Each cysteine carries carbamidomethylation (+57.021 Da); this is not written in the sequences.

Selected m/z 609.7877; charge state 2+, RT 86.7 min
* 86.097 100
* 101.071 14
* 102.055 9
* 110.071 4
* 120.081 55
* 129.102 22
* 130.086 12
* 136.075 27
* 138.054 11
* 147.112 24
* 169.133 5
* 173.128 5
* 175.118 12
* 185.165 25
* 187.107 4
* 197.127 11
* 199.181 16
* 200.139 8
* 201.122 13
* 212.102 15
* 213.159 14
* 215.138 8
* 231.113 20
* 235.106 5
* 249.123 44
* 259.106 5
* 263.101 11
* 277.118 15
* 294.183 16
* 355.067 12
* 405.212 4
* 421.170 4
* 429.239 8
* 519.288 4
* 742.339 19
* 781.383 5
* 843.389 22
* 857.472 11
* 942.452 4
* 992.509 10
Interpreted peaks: a1 102.055, Imm-F 120.081, y1-H2O 129.102, y1-NH3 130.086, y1 147.112, a2 249.123, b2-H2O 259.106, b2 277.118, y2 294.183, y3-H2O 405.212, int. TGFD 421.170, y6 742.339, y7 843.389, y8 942.452
Candidates, best first: {"EFVTGFDEFK": "99%"}
Theoretical neutral mass: 1217.5605 Da
Backbone bonds with an ion: 5 of 9
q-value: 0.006
Observed mass: 1217.561 Da

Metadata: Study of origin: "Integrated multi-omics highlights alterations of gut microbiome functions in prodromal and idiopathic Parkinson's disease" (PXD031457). Multi-omics study (metagenomics, metatranscriptomics, metabolomics and metaproteomics) of fecal microbiomes from people with Parkinson's disease, people with idiopathic REM sleep behaviour disorder (a prodrome of Parkinson's disease) and healthy controls. These runs are label-free metaproteomics of stool samples, aimed at functional differences of the gut microbiome between the groups. Sample conditions: organism: human gut metagenome; material: feces. The proteins had been digested by trypsin. The data come from Q Exactive HF.